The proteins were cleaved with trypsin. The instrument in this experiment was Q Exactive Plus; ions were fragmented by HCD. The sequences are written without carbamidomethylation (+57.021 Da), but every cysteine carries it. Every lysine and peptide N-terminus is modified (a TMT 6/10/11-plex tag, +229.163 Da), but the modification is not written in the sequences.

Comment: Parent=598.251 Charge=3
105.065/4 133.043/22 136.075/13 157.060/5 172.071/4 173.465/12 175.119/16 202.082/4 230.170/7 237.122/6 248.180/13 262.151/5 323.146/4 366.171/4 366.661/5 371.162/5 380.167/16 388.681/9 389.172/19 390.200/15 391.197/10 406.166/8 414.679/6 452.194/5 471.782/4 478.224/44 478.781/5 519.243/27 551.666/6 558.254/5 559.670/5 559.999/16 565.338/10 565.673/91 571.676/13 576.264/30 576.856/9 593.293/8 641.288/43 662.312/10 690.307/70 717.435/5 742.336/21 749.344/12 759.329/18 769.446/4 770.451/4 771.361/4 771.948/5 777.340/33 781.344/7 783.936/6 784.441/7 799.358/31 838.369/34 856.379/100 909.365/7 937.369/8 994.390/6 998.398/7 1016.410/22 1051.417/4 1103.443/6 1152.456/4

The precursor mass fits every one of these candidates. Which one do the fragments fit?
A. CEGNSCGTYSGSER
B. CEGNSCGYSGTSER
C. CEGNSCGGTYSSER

(C)

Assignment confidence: high, 99%
Annotated peaks: 175.119 = y1+ | 391.197 = y3+ | 478.224 = y4+ | 641.288 = y5+ | 742.336 = y6+ | 799.358 = y7+ | 856.379 = y8+ | 1016.410 = y9+ | 1103.443 = y10+ | 390.200 = b1+ | 519.243 = b2+ | 576.264 = b3+ | 690.307 = b4+ | 777.340 = b5+ | 937.369 = b6+ | 994.390 = b7+ | 1051.417 = b8+ | 1152.456 = b9+ | 781.344 = y7-H2O+ | 838.369 = y8-H2O+ | 998.398 = y9-H2O+ | 558.254 = b3-H2O+ | 759.329 = b5-H2O+ | 662.312 = a4+ | 749.344 = a5+ | 172.071 = internal GN | 202.082 = internal NS | 133.043 = imm C(cam) | 136.075 = imm Y | 230.170 = cleaved tag